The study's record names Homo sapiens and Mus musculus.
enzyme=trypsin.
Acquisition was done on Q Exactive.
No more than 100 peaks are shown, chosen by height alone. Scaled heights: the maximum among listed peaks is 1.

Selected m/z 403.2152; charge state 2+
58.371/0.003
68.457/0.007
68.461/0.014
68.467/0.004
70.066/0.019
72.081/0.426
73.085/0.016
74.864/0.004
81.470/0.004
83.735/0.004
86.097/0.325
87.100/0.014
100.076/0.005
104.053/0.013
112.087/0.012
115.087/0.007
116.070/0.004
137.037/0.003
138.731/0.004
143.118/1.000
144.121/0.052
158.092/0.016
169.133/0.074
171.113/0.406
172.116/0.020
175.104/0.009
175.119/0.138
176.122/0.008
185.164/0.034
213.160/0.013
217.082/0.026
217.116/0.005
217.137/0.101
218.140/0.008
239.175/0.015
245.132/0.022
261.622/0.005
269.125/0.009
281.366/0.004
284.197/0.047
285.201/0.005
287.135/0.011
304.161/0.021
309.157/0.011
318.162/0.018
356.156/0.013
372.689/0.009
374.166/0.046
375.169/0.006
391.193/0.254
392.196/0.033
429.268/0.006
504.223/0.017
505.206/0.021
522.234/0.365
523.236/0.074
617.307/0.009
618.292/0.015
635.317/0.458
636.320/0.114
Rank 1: AVLMSER
ID confidence: 0.99
Could also be: none close
Modifications: none; Formula: C33H60N10O11S; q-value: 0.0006
Explained peaks: 72.08 -> V immonium, 73.09 -> V immonium 13C, 86.10 -> L/I immonium, 87.10 -> L/I immonium 13C, 104.05 -> M immonium, 112.09 -> R-NH3 immonium, 143.12 -> a2, 144.12 -> a2 13C, 158.09 -> y1-NH3, 171.11 -> b2, 172.12 -> b2 13C, 175.12 -> y1, 176.12 -> y1 13C, 185.16 -> int(VL-CO), 213.16 -> int(VL), 217.08 -> int(SE), 217.14 -> int(LM-CO), 218.14 -> int(LM-CO) 13C, 245.13 -> int(LM), 261.62 -> y4++, 284.20 -> b3, 285.20 -> b3 13C, 287.14 -> y2-NH3, 304.16 -> y2, 309.16 -> y5-H2O++, 318.16 -> y5++, 374.17 -> y3-NH3, 375.17 -> y3-NH3 13C, 391.19 -> y3, 392.20 -> y3 13C, 504.22 -> y4-H2O, 505.21 -> y4-NH3, 522.23 -> y4, 523.24 -> y4 13C, 617.31 -> y5-H2O, 618.29 -> y5-NH3, 635.32 -> y5, 636.32 -> y5 13C